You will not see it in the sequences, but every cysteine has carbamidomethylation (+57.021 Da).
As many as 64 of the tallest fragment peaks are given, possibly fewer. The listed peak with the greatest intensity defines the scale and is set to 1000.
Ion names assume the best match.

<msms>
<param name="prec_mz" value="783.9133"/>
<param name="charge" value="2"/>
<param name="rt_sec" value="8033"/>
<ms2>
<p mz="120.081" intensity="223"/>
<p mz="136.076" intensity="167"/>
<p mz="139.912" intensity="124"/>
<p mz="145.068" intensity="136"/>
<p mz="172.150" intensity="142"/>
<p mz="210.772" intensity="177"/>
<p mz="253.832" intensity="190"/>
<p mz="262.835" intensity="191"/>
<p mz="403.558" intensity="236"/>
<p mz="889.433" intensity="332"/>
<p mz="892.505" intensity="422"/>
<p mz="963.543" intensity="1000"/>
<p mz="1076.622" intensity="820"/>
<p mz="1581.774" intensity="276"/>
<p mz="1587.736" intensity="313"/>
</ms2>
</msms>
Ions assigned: 892.505 is y7, 963.543 is y8, 1076.622 is y9, 120.081 is imm(F)
Proposed sequence: TASCALAFVNMLLR, low, 60%
Precursor neutral mass: 1565.812 Da

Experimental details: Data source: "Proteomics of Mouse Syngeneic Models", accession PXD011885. In terms of species, the sample is from Mus musculus. The sample: strain: A20; tumor type: B cell lymphoma; extract: membrane-enriched fraction. The enzyme used for digestion was trypsin. Mass spectrometer: Q Exactive. Fragmentation method: HCD.